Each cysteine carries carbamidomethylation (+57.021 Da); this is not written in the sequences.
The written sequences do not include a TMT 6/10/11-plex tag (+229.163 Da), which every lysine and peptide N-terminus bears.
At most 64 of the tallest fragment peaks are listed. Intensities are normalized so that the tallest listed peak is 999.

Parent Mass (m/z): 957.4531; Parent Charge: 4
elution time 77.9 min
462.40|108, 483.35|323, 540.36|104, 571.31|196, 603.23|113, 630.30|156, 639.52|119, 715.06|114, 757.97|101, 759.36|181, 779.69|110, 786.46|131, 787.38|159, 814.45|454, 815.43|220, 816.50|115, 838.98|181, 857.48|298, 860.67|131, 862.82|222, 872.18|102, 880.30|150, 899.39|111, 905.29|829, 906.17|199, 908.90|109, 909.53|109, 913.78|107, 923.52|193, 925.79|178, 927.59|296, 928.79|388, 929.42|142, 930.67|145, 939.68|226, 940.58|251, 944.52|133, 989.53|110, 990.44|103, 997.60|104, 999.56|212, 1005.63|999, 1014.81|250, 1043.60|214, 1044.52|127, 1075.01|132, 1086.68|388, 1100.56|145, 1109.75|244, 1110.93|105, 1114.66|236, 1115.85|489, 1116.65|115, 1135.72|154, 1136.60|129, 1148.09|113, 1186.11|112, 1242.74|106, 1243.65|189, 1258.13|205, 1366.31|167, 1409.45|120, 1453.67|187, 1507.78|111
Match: EPN[Deamidated]GSAHSSGSTSEKPEEQDAQADNPSFPNPR (prob. 95%)
Modifications: deamidation on N3
Calculated mass: 3825.7720 Da
Cleavages seen: 10 of 31
Taxon: Homo sapiens
Neutral mass: 3825.783 Da
Peak identities:
| m/z | ion |
|---|---|
| 483.35 | y4 |
| 630.30 | y5 |
| 814.45 | y7 |
| 1043.60 | y9 |
| 1114.66 | y10 |
| 1242.74 | y11 |
| 1409.45 | y24++ |
| 571.31 | b3 |
| 786.46 | b6 |
| 923.52 | b7 |
| 462.40 | b7++ |
| 905.29 | b22+++ |
| 928.79 | b23+++ |
| 1115.85 | b28+++ |
| 715.06 | y13++ or b17+++ |
| 862.82 | b21+++ or y21+++ |
| 815.43 | y7 isotope |
| 1044.52 | y9 isotope |

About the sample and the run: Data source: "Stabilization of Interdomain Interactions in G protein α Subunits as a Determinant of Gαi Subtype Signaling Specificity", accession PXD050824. The sample was prepared from Homo sapiens. Peptides were generated by digestion with trypsin. Fragmentation by CID; spectra measured on Orbitrap Fusion. The fragment scans are low resolution (about ±0.5 m/z).